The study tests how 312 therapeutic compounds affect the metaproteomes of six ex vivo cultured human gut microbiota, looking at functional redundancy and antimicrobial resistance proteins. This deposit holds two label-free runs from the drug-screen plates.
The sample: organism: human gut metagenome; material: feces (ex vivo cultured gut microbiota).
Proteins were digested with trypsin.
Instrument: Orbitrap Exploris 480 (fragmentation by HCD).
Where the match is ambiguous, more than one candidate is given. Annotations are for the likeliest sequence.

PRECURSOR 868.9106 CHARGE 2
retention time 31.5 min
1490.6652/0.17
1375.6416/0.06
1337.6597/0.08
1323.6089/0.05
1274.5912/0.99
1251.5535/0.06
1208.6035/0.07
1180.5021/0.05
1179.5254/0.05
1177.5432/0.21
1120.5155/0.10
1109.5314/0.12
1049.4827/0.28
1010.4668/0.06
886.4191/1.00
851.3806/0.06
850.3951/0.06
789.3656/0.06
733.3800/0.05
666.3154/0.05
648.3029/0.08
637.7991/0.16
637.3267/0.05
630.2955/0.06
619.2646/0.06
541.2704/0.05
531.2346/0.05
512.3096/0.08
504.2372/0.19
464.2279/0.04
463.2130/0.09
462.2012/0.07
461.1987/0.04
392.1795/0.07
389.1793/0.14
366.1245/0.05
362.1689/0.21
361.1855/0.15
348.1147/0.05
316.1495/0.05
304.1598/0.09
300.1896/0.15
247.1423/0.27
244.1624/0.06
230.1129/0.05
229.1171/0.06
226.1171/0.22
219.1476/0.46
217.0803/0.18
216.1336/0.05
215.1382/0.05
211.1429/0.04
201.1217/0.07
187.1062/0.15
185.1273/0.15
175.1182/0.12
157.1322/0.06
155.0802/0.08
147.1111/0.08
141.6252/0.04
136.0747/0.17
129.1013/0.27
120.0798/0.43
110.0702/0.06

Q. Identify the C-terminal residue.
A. R, that is, arginine.

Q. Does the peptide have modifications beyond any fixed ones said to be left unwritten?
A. Modifications to report: none.

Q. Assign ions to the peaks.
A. 175.1182 y1 +R, 304.1598 y2 +E, 504.2372 y4 +AE, 619.2646 y5 +D, 789.3656 y7 +GI, 886.4191 y8 +P, 1049.4827 y9 +Y, 1120.5155 y10 +A, 1177.5432 y11 +G, 1274.5912 y12 +P, 637.7991 y12 2+, 1375.6416 y13 +T, 1490.6652 y14 +D, 247.1423 b2 +FV, 362.1689 b3 +D, 463.2130 b4 +T, 851.3806 b8, 219.1476 a2, 155.0802 internal-PG, 201.1217 internal-ID-CO, 217.0803 internal-DT, 226.1171 internal-PGA, 229.1171 internal-ID, 316.1495 internal-VDT, 389.1793 internal-PGAY, 120.0798 imm F, 136.0747 imm Y

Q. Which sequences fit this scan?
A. FVDTPGAYPGIDAEER (secure, 99%)

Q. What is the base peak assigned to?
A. Identity of m/z 886.4191: y8 - the last 8 residues (PGIDAEER), charge 1+.

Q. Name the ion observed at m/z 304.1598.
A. m/z 304.1598 is due to y2, that is, the last 2 residues (ER), charge 1+.

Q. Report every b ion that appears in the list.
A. b2, b3, b4 and b8.

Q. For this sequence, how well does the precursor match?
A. Theory gives m/z 868.9099; the error is then +0.8 ppm.